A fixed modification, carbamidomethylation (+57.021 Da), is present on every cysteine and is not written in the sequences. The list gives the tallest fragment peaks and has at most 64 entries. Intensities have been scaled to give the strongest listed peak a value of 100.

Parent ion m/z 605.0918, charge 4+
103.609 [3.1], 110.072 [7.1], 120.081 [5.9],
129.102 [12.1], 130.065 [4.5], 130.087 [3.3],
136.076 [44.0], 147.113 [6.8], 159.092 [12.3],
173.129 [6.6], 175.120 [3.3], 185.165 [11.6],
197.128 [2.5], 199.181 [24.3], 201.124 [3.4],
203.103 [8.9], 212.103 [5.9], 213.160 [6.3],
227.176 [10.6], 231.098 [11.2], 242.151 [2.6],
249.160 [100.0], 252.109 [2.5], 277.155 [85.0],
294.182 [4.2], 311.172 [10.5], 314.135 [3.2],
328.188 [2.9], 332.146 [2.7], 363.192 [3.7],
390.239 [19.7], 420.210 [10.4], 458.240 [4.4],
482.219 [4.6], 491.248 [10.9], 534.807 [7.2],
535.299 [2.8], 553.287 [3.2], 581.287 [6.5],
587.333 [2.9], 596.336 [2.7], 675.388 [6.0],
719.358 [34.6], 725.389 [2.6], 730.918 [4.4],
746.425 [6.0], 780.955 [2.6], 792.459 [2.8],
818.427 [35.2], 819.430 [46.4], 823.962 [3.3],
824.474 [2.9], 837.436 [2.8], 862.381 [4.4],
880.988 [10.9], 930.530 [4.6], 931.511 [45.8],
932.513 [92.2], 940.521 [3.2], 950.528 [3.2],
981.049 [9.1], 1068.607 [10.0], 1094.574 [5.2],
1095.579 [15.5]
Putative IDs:
1. LLTETVNSVIAHAPPSAQEALKK	90%
Elemental formula: C107H181N29O34
Calculated mass: 2416.3326 Da
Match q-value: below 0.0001
Species: Mus musculus
Observed mass: 2416.338 Da
Stretches of unproven order: T3-E4, S8-V9, I10-A13, P14-K22
Annotation: 110.072 is immonium H, 129.102 is y1-H2O+, 130.087 is y1-NH3+, 147.113 is y1+, 199.181 is a2+, 227.176 is b2+, 534.807 is y10++, 730.918 is y14++, 823.962 is y16++, 880.988 is y17++, 930.530 is y18++, 981.049 is y19++, 1068.607 is y10+

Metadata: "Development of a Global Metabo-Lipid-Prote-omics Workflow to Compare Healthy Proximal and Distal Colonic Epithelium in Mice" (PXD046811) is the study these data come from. The sample was taken from Mus musculus. Recorded for this sample: genotype: wild type; health: healthy. Digested with trypsin. Acquisition details: instrument Q Exactive HF-X, fragmentation HCD.